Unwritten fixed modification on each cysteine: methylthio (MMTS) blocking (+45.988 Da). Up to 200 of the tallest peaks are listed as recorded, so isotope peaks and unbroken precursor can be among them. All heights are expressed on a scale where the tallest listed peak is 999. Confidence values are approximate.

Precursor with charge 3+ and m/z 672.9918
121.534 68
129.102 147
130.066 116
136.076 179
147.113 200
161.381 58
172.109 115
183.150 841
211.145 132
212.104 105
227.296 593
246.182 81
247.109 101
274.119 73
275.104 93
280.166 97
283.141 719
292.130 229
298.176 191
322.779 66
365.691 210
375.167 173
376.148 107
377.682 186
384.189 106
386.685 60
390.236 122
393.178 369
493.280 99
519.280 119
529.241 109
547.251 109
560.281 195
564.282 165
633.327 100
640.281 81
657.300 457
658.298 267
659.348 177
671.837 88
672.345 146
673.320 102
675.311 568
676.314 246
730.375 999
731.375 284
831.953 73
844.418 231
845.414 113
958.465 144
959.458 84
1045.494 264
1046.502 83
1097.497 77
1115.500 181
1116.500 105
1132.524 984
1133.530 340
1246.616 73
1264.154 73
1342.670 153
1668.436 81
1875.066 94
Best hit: QYTPGQPISSNNPNEGSVK
Estimated probability: 0.99
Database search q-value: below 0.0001
Termini: one end was not made by the enzyme
Annotation:
| m/z | ion |
|---|---|
| 129.102 | y1-H2O+ |
| 136.076 | Imm-Y |
| 147.113 | y1+ |
| 183.150 | int(PI-CO) |
| 211.145 | int(PI) |
| 212.104 | int(NP) |
| 246.182 | y2+ |
| 274.119 | b2-H2O+ |
| 275.104 | b2-NH3+ |
| 280.166 | int(PIS-H2O) |
| 283.141 | int(PGQ) |
| 292.130 | b2+ |
| 298.176 | int(PIS) |
| 365.691 | y7++ |
| 375.167 | b3-H2O+ |
| 376.148 | b3-NH3+ |
| 384.189 | int(TPGQ) |
| 390.236 | y4+ |
| 393.178 | b3+ |
| 493.280 | int(PGQPI) |
| 519.280 | y5+ |
| 529.241 | b5-H2O+ |
| 547.251 | b5+ |
| 633.327 | y6+ |
| 657.300 | b6-H2O+ |
| 658.298 | b6-H2O+ 13C |
| 675.311 | b6+ |
| 676.314 | b6+ 13C |
| 730.375 | y7+ |
| 731.375 | y7+ 13C |
| 844.418 | y8+ |
| 845.414 | y8+ 13C |
| 958.465 | y9+ |
| 1045.494 | y10+ |
| 1046.502 | y10+ 13C |
| 1115.500 | y11-NH3+ |
| 1116.500 | y11-NH3+ 13C |
| 1132.524 | y11+ |
| 1133.530 | y11+ 13C |
| 1342.670 | y13+ |

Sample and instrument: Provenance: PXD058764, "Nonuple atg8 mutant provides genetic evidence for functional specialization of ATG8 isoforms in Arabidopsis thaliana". Organism: Arabidopsis thaliana. Conditions of this sample: strain: Col-0; material: seedlings, 7-day-old; extract: streptavidin pull-down of biotinylated proteins, on-bead trypsin digest. Proteins were subjected to digestion with trypsin. Instrument used: Orbitrap Exploris 480. Fragmentation used: HCD.